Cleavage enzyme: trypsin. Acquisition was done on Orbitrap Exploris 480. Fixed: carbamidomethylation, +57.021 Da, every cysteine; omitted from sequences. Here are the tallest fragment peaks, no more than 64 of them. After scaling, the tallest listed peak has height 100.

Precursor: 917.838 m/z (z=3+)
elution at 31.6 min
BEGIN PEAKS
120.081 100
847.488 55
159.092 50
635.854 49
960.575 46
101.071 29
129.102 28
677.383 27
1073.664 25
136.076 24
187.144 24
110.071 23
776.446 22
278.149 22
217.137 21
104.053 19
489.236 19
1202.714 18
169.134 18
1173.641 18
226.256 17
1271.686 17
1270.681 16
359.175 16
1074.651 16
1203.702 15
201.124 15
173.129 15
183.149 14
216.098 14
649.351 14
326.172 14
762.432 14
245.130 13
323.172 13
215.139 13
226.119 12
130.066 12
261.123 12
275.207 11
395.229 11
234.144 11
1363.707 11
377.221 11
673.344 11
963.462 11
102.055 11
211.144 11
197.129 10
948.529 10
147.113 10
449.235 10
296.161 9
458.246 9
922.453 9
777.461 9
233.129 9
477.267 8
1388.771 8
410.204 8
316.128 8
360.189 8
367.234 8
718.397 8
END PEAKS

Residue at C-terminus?
It is lysine (K).

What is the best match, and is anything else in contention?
{"LMNVFLKDSITTWEILAVSLSDKK": "99%"}

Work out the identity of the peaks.
102.055	imm. E
104.053	imm. M
120.081	imm. F
129.102	y1-H2O
147.113	y1
159.092	imm. W
173.129	int. SI-CO
187.144	int. IT-CO
197.129	int. IT-H2O
201.124	int. SI
215.139	int. IT
217.137	a2
245.130	b2
275.207	y2
316.128	int. WE
359.175	b3
458.246	b4
477.267	y4
677.383	y6
718.397	b6
776.446	y7
847.488	y8
960.575	y9
1073.664	y10
1202.714	y11
1388.771	y12